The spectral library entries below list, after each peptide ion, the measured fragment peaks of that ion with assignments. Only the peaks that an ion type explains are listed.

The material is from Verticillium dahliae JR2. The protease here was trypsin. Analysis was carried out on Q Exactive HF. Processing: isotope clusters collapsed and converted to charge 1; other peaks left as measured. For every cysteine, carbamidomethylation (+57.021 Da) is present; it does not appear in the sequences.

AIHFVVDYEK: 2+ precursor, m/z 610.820
86.097	29	Imm-L/I
102.056	13	Imm-E
110.072	100	Imm-H
120.081	16	Imm-F
129.103	32	y1-18
130.087	24	y1-17
136.076	57	Imm-Y
147.113	37	y1
157.134	28	a2
185.127	3	b2
219.150	2	int FV-28
247.144	10	int FV
251.150	4	int IH
257.141	39	int HF-28
276.156	13	y2
285.134	35	int HF
293.114	4	int YE
304.177	28	b3-18
314.172	5	int VVD
322.188	63	b3
378.163	4	int VDY
384.202	11	int HFV
408.140	3	int DYE
439.219	25	y3
441.265	7	a4
461.241	5	int FVVD
469.256	22	b4
483.269	4	int HFVV
554.247	18	y4
568.323	12	b5
653.317	18	y5
752.379	40	y6
899.453	60	y7
1036.512	57	y8
Certainty: 0.99

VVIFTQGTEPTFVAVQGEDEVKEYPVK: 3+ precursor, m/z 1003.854
213.160	3	int VI
230.113	4	int TQ
233.164	12	int IF-28
247.143	3	int FV
249.123	5	int FT
261.159	12	int IF
312.228	37	b3
328.164	4	int PTF-18
343.233	35	y3
346.175	4	int PTF
360.228	7	int VIF
362.209	4	int IFT
417.252	3	int FVAV
445.244	10	int PTFV
506.299	20	y4
516.281	10	int PTFVA
542.331	3	b5-18
560.347	5	b5
617.332	3	y5-18
635.336	9	y5
763.427	11	y6
862.501	4	y7
991.540	5	y8
1009.495	4	y18-17^2
1106.567	10	y9
1161.588	20	y21^2
1276.111	3	y23^2
1292.636	64	y11
1349.660	8	y24^2
1402.694	5	y12-18
1403.668	23	y12-17
1420.693	49	y12
1519.761	26	y13
1590.795	100	y14
1689.872	17	y15
1836.923	5	y16
2035.031	65	y18
2433.164	13	y22-17
2551.238	17	y23
Certainty: 0.99

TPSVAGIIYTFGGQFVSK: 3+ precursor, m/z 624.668
129.102	4	y1-18
136.076	80	Imm-Y
171.113	4	a2
186.087	4	int GQ
199.108	5	b2
234.144	21	y2
242.149	4	int AGI
243.109	15	int GGQ
268.130	6	b3-18
284.161	4	int PSV
286.137	3	b3
333.157	3	int GQF
333.212	15	y3
355.196	5	int PSVA
367.198	6	b4-18
390.176	16	int FGGQ
412.219	4	int PSVAG
480.281	14	y4
495.256	11	b6-18
513.266	19	b6
525.301	6	int PSVAGI
598.359	21	a7
608.341	32	y5
626.351	44	b7
665.368	20	y6
721.417	11	b8-18
722.382	100	y7
739.432	32	b8
869.450	48	y8
970.503	24	y9
985.521	4	b10-18
1115.558	10	y10-18
1133.572	3	y10
Certainty: 0.99